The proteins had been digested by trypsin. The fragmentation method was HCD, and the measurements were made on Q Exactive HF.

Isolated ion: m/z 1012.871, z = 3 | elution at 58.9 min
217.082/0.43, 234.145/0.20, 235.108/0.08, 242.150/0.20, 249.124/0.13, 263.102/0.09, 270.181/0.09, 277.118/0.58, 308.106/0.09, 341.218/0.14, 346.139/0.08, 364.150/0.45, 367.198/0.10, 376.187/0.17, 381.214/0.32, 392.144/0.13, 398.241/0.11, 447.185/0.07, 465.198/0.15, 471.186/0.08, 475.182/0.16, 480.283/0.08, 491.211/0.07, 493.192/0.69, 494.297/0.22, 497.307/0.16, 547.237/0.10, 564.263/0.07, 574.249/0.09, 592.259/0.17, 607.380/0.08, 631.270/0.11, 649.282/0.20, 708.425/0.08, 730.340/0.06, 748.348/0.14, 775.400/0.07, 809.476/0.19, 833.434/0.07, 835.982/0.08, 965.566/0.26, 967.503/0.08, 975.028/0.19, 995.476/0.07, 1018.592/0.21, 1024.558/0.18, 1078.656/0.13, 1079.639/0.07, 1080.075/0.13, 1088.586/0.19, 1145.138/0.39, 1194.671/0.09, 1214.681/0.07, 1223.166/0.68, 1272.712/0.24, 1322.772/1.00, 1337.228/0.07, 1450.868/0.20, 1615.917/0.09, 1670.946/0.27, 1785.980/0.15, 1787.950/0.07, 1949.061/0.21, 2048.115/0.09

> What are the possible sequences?
TDFEVGVLQVYDGYKPFLGVTTLLFSK [almost certain]

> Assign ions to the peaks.
217.08 -> b2 | 234.15 -> y2 | 235.11 -> internal-FS | 242.15 -> internal-LQ | 249.12 -> internal-FE-CO | 263.10 -> internal-DF | 270.18 -> internal-GVL | 277.12 -> internal-FE | 341.22 -> internal-VLQ | 346.14 -> b3-H2O | 364.15 -> b3 | 376.19 -> internal-FEV | 381.21 -> y3 | 392.14 -> internal-DFE | 398.24 -> internal-GVLQ | 465.20 -> a4 | 475.18 -> b4-H2O | 491.21 -> internal-DFEV | 493.19 -> b4 | 494.30 -> y4 | 564.26 -> a5 | 574.25 -> b5-H2O | 592.26 -> b5 | 607.38 -> y5 | 631.27 -> b6-H2O | 649.28 -> b6 | 708.43 -> y6 | 730.34 -> b7-H2O | 748.35 -> b7 | 809.48 -> y7 | 835.98 -> y15 2+ | 965.57 -> y9 | 975.03 -> y17 2+ | 1024.56 -> y18 2+ | 1078.66 -> y10 | 1080.08 -> y19-NH3 2+ | 1088.59 -> y19 2+ | 1145.14 -> y20 2+ | 1194.67 -> y21 2+ | 1223.17 -> y22 2+ | 1272.71 -> y23 2+ | 1322.77 -> y12 | 1337.23 -> y24 2+ | 1450.87 -> y13 | 1670.95 -> y15 | 1785.98 -> y16 | 1949.06 -> y17 | 2048.12 -> y18